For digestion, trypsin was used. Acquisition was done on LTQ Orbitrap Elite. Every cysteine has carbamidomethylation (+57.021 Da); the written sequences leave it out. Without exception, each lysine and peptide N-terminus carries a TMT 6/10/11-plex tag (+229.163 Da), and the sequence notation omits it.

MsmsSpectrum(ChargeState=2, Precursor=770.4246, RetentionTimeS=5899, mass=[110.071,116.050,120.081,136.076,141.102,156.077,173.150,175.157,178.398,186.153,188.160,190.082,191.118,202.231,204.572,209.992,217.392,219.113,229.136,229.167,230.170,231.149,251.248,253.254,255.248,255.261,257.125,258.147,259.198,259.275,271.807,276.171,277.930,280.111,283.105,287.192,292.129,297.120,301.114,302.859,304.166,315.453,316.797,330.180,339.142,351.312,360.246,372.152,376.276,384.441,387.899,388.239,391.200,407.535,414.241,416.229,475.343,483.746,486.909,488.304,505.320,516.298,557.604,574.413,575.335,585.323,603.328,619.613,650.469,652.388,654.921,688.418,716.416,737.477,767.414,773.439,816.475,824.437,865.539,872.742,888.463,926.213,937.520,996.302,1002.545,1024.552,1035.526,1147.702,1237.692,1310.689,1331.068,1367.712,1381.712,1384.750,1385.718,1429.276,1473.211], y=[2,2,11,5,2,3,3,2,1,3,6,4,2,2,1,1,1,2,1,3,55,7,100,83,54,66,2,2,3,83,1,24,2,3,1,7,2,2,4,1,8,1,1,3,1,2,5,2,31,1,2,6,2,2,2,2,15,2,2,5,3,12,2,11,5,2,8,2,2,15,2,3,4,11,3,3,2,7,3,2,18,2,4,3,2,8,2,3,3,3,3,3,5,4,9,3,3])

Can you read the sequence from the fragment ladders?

The precursor ion at m/z 770.4246 carries charge 2+, so its neutral mass is 1538.835 Da.

y ions, from the C-terminus, starting at water plus a proton (19.018):
y1 376.276: +357.258 = K(+229.16)
y2 505.320: +129.044 = E
y3 652.388: +147.068 = F
y4 767.414: +115.026 = D
y5 824.437: +57.023 = G
y6 937.520: +113.083 = L/I
y7 1024.552: +87.032 = S
Remaining mass between the last y ion and MH+: 515.29 = a stretch of undetermined residues

b ladder, starting at 1.007 for a proton, read from the N-terminus:
b1 287.192: +286.185 = G with the terminal +229.16
b2 388.239: +101.047 = T
b3 516.298: +128.059 = Q
b4 603.328: +87.030 = S
b5 716.416: +113.088 = L/I
b6 773.439: +57.023 = G
b7 888.463: +115.024 = D
b8 1035.526: +147.063 = F
From the end of the b ladder to the whole peptide (MH+, less water): 486.31 = tentatively E + K(+229.16), order unknown

The matched peptide is GTQSLGDFEK, calculated mass 1538.835 Da. The mass differences alone cannot distinguish L from I.

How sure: secure, 99%
Ions assigned:
376.276: y1 +K
505.320: y2 +E
652.388: y3 +F
767.414: y4 +D
824.437: y5 +G
937.520: y6 +L
1024.552: y7 +S
287.192: b1 +G
388.239: b2 +T
516.298: b3 +Q
603.328: b4 +S
716.416: b5 +L
773.439: b6 +G
888.463: b7 +D
1035.526: b8 +F
585.323: b4-H2O
259.198: a1
360.246: a2
488.304: a3
575.335: a4
688.418: a5
120.081: imm F
230.170: cleaved tag